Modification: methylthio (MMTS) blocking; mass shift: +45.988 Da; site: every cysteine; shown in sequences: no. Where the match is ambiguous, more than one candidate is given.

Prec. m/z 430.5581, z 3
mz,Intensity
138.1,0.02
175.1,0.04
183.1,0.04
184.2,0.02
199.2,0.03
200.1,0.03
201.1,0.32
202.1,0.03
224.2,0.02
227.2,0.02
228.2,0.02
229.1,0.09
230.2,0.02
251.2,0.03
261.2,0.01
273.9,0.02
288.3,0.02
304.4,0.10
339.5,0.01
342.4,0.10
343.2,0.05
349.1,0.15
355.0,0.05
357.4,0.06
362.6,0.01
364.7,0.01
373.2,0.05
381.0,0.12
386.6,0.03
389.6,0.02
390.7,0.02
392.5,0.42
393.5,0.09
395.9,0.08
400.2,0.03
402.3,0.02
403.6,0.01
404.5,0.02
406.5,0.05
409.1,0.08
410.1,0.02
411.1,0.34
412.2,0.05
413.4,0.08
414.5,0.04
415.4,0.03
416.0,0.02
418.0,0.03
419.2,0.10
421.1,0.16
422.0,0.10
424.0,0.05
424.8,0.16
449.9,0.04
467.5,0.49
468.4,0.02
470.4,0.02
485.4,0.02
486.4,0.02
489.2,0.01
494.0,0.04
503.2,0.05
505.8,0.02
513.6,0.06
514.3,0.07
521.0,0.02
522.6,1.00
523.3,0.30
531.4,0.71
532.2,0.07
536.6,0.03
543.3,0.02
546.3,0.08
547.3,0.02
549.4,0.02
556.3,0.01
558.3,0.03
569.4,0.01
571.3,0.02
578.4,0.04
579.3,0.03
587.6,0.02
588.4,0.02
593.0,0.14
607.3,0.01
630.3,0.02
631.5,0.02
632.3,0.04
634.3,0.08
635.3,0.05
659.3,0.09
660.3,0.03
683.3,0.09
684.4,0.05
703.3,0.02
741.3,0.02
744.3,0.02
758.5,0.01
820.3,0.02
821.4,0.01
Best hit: DLQLHHLEER
Confidence in the match: 99%
PTMs: none
Calculated mass: 1288.6524 Da
Share of listed intensity explained: 40%
Cleavages seen: 7 of 9
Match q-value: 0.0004
Neutral mass: 1288.652 Da
Residues whose order the peaks leave open: L7-E9
Peak identities: y1 175.1 | y4 546.3 | y5 683.3 | y5²⁺ 342.4 | y6²⁺ 411.1 | y7²⁺ 467.5 | y8²⁺ 531.4 | y9³⁺ 392.5 | b2 229.1 | b9²⁺ 558.3 | a2 201.1 | b5²⁺ or y2 304.4 | p-H2O³⁺ 424.8 | y4 isotope 547.3 | y5 isotope 684.4

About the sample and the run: Species of origin: Bemisia tabaci. The sample: material: whole adult insects; medium: cotton seedlings. Enzyme used for proteolysis: trypsin. For these measurements the instrument was LTQ Orbitrap Velos. Fragment m/z values are accurate only to about 0.5.